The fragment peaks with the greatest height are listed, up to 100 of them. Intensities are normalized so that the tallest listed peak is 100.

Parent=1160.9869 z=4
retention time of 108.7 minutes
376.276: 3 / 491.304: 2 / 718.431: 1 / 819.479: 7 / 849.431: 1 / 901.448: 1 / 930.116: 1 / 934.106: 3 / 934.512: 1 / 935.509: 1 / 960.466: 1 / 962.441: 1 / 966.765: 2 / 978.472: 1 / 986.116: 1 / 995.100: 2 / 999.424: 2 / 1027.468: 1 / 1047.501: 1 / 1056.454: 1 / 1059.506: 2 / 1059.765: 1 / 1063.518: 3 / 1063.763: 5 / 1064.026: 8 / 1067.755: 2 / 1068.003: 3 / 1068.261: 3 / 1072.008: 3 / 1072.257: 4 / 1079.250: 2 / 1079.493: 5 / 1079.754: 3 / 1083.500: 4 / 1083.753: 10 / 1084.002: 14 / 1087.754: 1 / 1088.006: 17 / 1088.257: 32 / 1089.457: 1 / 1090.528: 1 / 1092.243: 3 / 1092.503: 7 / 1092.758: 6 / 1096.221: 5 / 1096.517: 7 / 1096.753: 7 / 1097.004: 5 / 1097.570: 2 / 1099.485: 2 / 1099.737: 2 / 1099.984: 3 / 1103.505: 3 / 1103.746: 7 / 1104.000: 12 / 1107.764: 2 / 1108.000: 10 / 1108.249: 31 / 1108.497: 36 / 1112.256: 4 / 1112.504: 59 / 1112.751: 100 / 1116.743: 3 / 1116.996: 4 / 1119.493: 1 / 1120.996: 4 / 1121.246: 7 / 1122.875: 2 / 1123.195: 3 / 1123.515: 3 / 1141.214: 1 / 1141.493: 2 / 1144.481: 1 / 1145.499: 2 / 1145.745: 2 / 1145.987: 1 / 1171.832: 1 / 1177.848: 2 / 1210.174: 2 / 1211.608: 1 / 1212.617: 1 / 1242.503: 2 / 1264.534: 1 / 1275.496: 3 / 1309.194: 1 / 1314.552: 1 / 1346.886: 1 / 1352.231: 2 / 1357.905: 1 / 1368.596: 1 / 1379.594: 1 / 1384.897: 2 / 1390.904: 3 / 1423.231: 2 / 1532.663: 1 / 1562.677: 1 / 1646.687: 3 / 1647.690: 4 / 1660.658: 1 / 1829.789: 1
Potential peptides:
  (+229.16)-NYNVEENM(+15.99)EYDS(+79.97)LNNFS(+79.97)RK(+229.16)S(+79.97)NS(+79.97)NYDTNIDK(+229.16) - 0.75
Observed mass: 4639.918 Da
Ion assignments:
y5	819.479
b11 M+1	1647.690
b11	1646.687
y1	376.276
y7	1097.570
y2	491.304
y6 M+1	935.509
b5	849.431
b6	978.472
y8 M+1	1212.617
y6	934.512
y4	718.431
y8	1211.608
b6-H2O	960.466
b9	1368.596

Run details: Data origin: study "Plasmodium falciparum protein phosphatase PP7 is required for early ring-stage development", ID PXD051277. In terms of species, the sample is from Plasmodium falciparum 3D7. Recorded for this sample: strain: 3D7 DiCre PP7-HA:loxP; material: schizonts (saponin-lysed parasite pellet); medium: RPMI 1640 with Albumax II in human erythrocytes; extract: SMOAC phosphopeptide enrichment, basic reversed-phase fractionation; tmt channels: vehicle (DMSO) vs rapamycin-induced PP7 disruption, 5 each; fraction: fraction 4. Digestion enzyme: trypsin. Acquired on Orbitrap Eclipse with CID.